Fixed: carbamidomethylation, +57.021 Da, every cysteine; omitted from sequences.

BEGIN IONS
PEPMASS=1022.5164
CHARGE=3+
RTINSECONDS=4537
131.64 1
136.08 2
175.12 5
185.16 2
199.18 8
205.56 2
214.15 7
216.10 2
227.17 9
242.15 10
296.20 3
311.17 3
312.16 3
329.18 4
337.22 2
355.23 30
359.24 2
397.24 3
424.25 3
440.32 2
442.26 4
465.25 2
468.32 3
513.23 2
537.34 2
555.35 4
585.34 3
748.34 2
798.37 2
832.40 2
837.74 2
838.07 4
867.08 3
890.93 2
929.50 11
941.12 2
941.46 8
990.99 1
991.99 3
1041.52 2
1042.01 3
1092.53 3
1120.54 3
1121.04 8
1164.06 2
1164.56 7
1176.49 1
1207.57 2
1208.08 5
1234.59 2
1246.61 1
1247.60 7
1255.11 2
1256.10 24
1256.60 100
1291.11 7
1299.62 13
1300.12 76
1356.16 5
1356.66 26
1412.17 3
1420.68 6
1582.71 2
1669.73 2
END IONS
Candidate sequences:
- LLQISPSSGTTVTSVVGFSCDGMRPEAIR	99%
Molecular formula: C130H217N37O44S2
Calculated monoisotopic mass: 3064.5322 Da
Intensity explained: 39%
Backbone bonds with an ion: 16 of 28
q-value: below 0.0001
Source protein: Mitogen-activated protein kinase kinase kinase kinase 4 (MAP4K4, O95819)
Position in protein: 864-892
Residues whose order the peaks leave open: G9-T10, S14-V16, G17-D21, G22-R24, P25-E26, A27-I28
Annotation: 175.12 = y1+ | 199.18 = a2+ | 227.17 = b2+ | 311.17 = internal QIS-H2O | 329.18 = internal QIS | 337.22 = b3-H2O+ | 355.23 = b3+ | 359.24 = y3+ | 440.32 = a4+ | 442.26 = internal LQIS | 465.25 = y8++ | 468.32 = b4+ | 537.34 = b5-H2O+ | 555.35 = b5+ | 585.34 = y5+ | 748.34 = y13++ | 890.93 = y16++ | 929.50 = y8+ | 941.46 = y17++ | 990.99 = y18++ | 1041.52 = y19++ | 1042.01 = y19++ isotope | 1120.54 = y21++ | 1121.04 = y21++ isotope | 1164.06 = y22++ | 1207.57 = y23++ | 1208.08 = y23++ isotope | 1247.60 = y24-NH3++ | 1256.10 = y24++ | 1291.11 = y25-NH3++ | 1299.62 = y25++ | 1356.16 = y26++

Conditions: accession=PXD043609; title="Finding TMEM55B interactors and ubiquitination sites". Sampled organism(s): Homo sapiens. Adenovirus-expressed TMEM55B-WT-GFP or P66A-GFP in U2OS cells, ±300 µM NaAsO2 for 2 h; GFP-Trap immunoprecipitation, SDS-PAGE gel bands, TCEP/chloroacetamide, chymotrypsin digestion; nanoLC (Ultimate 3000) on Orbitrap Fusion Lumos; Mascot/Proteome Discoverer label-free AUC. Sample conditions: strain: U2OS; material: cells; genotype: overexpression of TMEM55B-GFP; extract: GFP immunoprecipitation, gel bands. Spectra from Orbitrap Fusion Lumos, fragmentation method HCD.